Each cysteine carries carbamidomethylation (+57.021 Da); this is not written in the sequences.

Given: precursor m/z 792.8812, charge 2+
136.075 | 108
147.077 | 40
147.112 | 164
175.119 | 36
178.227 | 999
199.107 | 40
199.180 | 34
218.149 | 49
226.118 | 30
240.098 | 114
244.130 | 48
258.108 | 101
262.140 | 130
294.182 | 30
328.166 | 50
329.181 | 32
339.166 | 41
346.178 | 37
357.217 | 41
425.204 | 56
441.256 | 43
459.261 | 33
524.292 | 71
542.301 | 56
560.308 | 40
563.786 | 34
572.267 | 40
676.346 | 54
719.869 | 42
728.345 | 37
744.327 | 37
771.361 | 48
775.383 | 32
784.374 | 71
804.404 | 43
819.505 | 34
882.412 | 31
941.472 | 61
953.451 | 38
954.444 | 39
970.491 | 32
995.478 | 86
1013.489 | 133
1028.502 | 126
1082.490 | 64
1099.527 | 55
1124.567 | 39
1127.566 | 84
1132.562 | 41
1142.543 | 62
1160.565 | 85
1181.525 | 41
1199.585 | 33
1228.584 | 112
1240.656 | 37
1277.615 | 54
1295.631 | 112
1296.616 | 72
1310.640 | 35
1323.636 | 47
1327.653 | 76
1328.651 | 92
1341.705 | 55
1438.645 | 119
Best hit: EQVEERLEFYDK
Assignment confidence: 99%
Modifications: none; Theoretical neutral mass: 1583.7468 Da; Precursor mass error: +0.7 ppm; Bonds covered: 9 of 11; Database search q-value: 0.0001; Order not fixed by the main ion series: E1-Q2, L7-E8
Labelled peaks:
ion	m/z
y1	147.112
b8	1013.489
y2	262.140
b11	1438.645
b2-H2O	240.098
a10	1295.631
y9	1228.584
Imm-Y	136.075
b2	258.108
y10 M+1	1328.651
b8-H2O	995.478
b9	1160.565
y10	1327.653
p-NH3^2+	784.374
b9-H2O	1142.543
y3	425.204
y8	1099.527
b6	771.361
y2-H2O	244.130
b10	1323.636
a9	1132.562
b3-H2O	339.166
y4	572.267
y10-NH3	1310.640
y7	970.491
a3	329.181

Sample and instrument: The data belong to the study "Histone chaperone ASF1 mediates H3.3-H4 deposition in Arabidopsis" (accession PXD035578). The sample material stems from Arabidopsis thaliana. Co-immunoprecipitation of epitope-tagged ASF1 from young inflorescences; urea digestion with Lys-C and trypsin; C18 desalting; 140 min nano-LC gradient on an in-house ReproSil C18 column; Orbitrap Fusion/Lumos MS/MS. Recorded for this sample: strain: Col-0; method: IP-MS, 140 min gradient, Orbitrap. Peptides were produced with trypsin as the protease. Frag. method: HCD.